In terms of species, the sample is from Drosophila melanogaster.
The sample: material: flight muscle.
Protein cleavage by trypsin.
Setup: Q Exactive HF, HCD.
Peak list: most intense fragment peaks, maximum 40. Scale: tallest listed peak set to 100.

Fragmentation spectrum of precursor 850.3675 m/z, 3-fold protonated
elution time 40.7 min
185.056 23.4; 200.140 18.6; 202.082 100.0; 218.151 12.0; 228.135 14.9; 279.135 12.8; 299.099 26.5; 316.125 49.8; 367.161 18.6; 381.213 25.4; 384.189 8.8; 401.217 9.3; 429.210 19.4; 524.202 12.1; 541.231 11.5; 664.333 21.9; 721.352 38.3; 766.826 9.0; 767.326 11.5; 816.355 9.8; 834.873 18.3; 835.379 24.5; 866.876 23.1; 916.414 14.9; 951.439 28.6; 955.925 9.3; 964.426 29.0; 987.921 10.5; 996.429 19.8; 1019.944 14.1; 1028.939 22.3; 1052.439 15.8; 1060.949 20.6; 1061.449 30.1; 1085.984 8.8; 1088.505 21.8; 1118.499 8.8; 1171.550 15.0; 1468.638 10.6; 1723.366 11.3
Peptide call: SNNLEC(cam)VTVC(cam)HM(ox)HTEGPGEYAK
Conf.: 0.99
Formula: C104H161N31O38S3
Calculated mass: 2548.0781 Da
Precursor mass error: +1.0 ppm
Intensity explained: 82%
Neutral mass: 2548.081 Da
Order taken from the database: S1-N2, C10-M12, T14-E15, P17-E19, A21-K22
Labelled peaks: 185.056 is b2-17, 200.140 is y2-18, 202.082 is b2, 218.151 is y2, 228.135 is int. NL, 299.099 is b3-17, 316.125 is b3, 381.213 is y3, 401.217 is a4, 429.210 is b4, 541.231 is b5-17, 664.333 is y6, 721.352 is y7, 766.826 is y13^2+, 767.326 is y13^2+ isotope, 816.355 is y14^2+, 834.873 is y15-64^2+, 835.379 is y15-64^2+ isotope, 866.876 is y15^2+, 916.414 is y16^2+, 951.439 is y9, 964.426 is y17-64^2+, 987.921 is y17-17^2+, 996.429 is y17^2+, 1052.439 is y18-17^2+, 1060.949 is y18^2+, 1061.449 is y18^2+ isotope, 1088.505 is y10, 1468.638 is y13-64